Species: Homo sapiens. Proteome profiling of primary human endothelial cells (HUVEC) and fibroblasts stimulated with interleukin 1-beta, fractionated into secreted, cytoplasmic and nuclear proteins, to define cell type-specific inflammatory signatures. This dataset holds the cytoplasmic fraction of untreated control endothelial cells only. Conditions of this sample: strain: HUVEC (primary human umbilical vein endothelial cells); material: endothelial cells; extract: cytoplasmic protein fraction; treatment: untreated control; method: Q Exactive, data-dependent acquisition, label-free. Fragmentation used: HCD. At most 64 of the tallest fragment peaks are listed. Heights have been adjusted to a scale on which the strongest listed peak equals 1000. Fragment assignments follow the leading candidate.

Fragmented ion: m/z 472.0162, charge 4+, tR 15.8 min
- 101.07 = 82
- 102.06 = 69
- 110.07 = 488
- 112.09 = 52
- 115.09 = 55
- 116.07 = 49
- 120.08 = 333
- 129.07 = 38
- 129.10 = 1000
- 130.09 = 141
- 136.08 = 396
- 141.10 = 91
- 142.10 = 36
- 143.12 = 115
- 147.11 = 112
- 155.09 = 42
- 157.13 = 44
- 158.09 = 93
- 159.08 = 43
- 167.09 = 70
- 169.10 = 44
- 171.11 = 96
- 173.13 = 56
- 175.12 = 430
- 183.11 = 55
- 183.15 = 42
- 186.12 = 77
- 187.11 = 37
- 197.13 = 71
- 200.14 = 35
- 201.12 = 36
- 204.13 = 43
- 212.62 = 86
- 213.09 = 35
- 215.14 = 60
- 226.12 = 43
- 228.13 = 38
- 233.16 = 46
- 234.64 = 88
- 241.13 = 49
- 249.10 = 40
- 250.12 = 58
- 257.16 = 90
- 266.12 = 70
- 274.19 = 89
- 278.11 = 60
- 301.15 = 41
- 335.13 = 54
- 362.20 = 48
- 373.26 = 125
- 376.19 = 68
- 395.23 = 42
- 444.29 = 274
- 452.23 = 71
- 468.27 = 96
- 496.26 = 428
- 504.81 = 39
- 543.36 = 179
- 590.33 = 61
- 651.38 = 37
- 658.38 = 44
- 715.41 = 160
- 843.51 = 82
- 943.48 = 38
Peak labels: {"imm H": 110.07, "y1": 175.12, "b4": 496.26, "imm Y": 136.08, "y4": 444.29, "y5": 543.36, "y7": 715.41, "y3": 373.26, "internal VA-CO": 143.12, "internal VA": 171.11, "a4": 468.27, "y1-NH3": 158.09, "y2-NH3": 257.16, "y2": 274.19, "y8": 843.51, "internal KG": 186.12, "internal NY": 278.11, "internal NY-CO": 250.12, "internal NYG": 335.13, "imm R-NH3": 112.09, "b2-NH3": 241.13, "b6^2+": 362.20, "y6": 658.38, "internal KGD": 301.15, "b8": 943.48, "internal IN": 228.13, "internal IN-CO": 200.14}
Rank 1: TRTHINYGVKGDVAVVR (prob. 99%)
Modified residues: none
Molecular formula: C82H137N27O24
Theoretical neutral mass: 1884.0330 Da
Share of listed intensity explained: 53%